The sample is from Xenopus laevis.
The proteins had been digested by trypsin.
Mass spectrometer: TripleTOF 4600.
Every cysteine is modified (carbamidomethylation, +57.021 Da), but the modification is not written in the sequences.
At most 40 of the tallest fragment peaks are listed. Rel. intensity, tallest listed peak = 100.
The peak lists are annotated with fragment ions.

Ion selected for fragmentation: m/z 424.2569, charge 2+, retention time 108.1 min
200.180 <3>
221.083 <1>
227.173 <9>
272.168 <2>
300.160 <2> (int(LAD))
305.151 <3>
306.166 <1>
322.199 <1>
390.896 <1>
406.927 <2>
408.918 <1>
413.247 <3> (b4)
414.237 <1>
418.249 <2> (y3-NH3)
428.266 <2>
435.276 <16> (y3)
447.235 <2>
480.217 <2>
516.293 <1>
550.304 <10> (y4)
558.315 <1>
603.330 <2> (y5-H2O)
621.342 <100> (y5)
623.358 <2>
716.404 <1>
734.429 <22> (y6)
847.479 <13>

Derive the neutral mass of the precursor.
846.499 Da, calculated as (m/z − 1.00728) × 2.

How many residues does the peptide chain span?
Number of residues: 7.

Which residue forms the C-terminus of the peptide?
Residue: arginine (R).

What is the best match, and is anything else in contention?
LLADIFR
ID confidence: 0.99